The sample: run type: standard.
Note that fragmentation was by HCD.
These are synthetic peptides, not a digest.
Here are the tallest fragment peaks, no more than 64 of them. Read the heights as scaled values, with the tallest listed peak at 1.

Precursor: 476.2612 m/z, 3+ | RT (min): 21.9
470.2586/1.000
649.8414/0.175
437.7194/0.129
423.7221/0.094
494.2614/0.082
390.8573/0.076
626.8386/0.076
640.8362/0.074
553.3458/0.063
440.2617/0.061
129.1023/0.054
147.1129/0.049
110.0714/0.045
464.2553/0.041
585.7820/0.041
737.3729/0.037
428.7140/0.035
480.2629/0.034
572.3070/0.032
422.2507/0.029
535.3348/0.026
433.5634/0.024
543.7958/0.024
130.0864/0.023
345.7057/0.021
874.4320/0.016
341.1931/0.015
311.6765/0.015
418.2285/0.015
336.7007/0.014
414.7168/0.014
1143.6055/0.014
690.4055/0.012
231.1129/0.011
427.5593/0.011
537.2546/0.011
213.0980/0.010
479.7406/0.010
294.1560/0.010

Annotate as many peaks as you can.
{"147.11": "y1 +K", "341.19": "y3 +GH", "440.26": "y4 +V", "553.35": "y5 +L", "690.41": "y6 +H", "345.71": "y6++", "737.37": "b6", "874.43": "b7 +H", "437.72": "b7++", "494.26": "b8++ +L", "543.80": "b9++ +V", "1143.61": "b10 +G", "572.31": "b10++", "640.84": "b11++ +H", "129.10": "y1-H2O", "130.09": "y1-NH3", "422.25": "y4-H2O", "428.71": "b7-H2O++", "470.26": "parent-H2O+++", "294.16": "internal-VGH", "110.07": "imm. H"}

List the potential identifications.
AFRQFSHLVGHK, 0.99

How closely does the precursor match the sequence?
Error -0.8 ppm vs. calculated m/z 476.2616.

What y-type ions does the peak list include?
y1, y3, y4, y5 and y6.

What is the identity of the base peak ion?
mz=470.2586; ion=parent-H2O+++; description=the whole peptide after loss of water